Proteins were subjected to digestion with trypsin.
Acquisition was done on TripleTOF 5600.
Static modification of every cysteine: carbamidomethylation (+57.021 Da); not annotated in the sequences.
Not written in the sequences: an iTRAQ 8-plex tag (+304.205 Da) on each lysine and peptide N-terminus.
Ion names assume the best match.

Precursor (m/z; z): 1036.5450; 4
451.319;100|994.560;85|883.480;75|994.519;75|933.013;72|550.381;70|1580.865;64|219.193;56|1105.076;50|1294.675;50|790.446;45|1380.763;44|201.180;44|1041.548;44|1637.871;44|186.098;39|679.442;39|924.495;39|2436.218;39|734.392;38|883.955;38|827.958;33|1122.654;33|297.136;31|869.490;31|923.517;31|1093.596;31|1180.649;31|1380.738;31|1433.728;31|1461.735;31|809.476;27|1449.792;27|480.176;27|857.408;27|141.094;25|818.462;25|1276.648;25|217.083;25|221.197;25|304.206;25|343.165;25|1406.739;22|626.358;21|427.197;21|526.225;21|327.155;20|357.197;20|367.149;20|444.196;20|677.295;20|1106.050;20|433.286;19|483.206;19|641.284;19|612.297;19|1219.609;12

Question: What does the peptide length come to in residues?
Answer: It has 29 residues.

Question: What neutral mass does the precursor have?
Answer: The value is 4142.151 Da, the product of (m/z − 1.00728) and 4.

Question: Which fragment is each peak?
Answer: 451.32 is y_1, 550.38 is y_2, 679.44 is y_3, 923.52 is y_5, 994.52 is y_6, 1093.60 is y_7, 1180.65 is y_8, 1294.68 is y_9, 433.29 is b_2 2+, 1122.65 is b_4, 626.36 is b_5 2+, 1380.76 is b_6, 734.39 is b_7 2+, 1580.87 is b_8, 1637.87 is b_9, 883.48 is b_10 2+, 933.01 is b_11 2+, 1105.08 is b_14 2+, 790.45 is y_4-H2O, 1276.65 is y_9-H2O, 1449.79 is b_7-H2O, 924.50 is b_11-NH3 2+

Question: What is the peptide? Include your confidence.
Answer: QKQEEESLGQVTDQVEVNAQNSVADEEVK
How sure: 99%

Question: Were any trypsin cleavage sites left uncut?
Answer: The sequence shows 1: after K2.

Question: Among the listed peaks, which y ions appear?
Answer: y1, y2, y3, y5, y6, y7, y8 and y9.

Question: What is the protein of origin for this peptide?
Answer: Caldesmon 1 (CALD1, A0ABI7WYJ1), residues 122 to 150.

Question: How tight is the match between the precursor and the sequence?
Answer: The m/z calculates to 1036.5419, so the error is +3.0 ppm.